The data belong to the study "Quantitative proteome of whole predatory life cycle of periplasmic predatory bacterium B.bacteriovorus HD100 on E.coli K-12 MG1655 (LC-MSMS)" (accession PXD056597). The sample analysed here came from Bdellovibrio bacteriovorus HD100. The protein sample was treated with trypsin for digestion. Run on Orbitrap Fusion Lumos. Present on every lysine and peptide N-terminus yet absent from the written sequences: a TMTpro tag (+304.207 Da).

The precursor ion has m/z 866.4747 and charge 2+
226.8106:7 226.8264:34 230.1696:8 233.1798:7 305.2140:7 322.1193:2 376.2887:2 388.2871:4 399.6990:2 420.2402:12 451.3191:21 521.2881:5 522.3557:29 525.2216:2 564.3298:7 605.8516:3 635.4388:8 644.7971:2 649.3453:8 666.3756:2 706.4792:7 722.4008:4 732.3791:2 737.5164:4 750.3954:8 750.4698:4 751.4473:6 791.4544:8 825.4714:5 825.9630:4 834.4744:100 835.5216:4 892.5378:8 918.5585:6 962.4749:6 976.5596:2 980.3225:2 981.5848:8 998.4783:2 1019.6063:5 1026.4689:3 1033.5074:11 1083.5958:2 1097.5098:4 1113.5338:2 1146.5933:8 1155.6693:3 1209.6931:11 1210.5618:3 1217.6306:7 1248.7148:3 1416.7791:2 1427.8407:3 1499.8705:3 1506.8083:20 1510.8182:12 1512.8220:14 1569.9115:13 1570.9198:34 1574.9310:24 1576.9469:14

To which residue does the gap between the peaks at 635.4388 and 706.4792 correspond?
The peaks are 71.0404 apart, matching alanine (A) with residue mass 71.0371.

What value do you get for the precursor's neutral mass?
1730.935 Da, i.e. (m/z − 1.00728) × 2.

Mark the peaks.
- 451.3191: y1 +K
- 522.3557: y2 +A
- 635.4388: y3 +L
- 706.4792: y4 +A
- 835.5216: y5 +E
- 1083.5958: y7 +TM(+15.99)
- 420.2402: b1 +D
- 521.2881: b2 +T
- 649.3453: b3 +Q
- 750.3954: b4 +T
- 1026.4689: b6 +M(+15.99)E
- 1097.5098: b7 +A
- 918.5585: y6-CH4SO
- 1019.6063: y7-CH4SO
- 1248.7148: y9-CH4SO
- 732.3791: b4-H2O
- 962.4749: b6-CH4SO
- 1033.5074: b7-CH4SO
- 1146.5933: b8-CH4SO
- 1217.6306: b9-CH4SO
- 722.4008: a4
- 998.4783: a6
- 834.4744: p-CH4SO^2
- 305.2140: whole tag

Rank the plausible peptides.
DTQTM(+15.99)EALAK
Match probability: 0.99
Competing matches: -

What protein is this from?
Acetyl-CoA acyltransferase (Bd1835, Q6MM13), residues 257 to 266.